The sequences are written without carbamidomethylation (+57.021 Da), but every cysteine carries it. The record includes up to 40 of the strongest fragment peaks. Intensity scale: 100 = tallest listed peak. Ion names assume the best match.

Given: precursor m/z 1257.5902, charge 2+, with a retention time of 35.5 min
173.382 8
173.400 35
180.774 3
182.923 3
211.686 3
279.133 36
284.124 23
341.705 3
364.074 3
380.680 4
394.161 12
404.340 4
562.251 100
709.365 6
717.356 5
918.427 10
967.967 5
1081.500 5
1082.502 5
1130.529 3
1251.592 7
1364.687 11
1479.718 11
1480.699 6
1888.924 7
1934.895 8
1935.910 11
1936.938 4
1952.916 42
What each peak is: 279.133: y2, 284.124: internal PAD, 394.161: y3, 562.251: y5, 717.356: b7, 918.427: b10, 967.967: b20-H2O++, 1081.500: b11, 1082.502: b11 13C, 1251.592: b13, 1364.687: b14, 1479.718: b15, 1888.924: b20-CH4SO, 1934.895: b20-H2O, 1935.910: b20-NH3, 1952.916: b20
Candidate: KAIM(+15.99)DAASGGYGLIDGTDTVPADPY - fairly confident
Mods: oxidation on M4; Formula: C109H168N26O40S; Calculated monoisotopic mass: 2513.1632 Da; Error: +1.1 ppm; Matched intensity: 78%; Backbone bonds with an ion: 9 of 24; From protein: Heme-binding protein A (hbpA, A0A0D8FTQ9); Residues: 309-333; Neutral mass: 2513.166 Da

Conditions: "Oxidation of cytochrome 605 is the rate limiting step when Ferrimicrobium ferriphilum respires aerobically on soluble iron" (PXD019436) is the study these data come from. Sample origin: Ferrimicrobium acidiphilum DSM 19497. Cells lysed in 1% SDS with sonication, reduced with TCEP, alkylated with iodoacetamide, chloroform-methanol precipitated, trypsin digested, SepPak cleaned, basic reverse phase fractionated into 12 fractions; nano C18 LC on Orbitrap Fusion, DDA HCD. Sample details: run type: fraction series; strain: DSM 19497; material: cells; fraction: basic reverse phase fraction 08. The protease here was trypsin. Acquired on Orbitrap Fusion with HCD.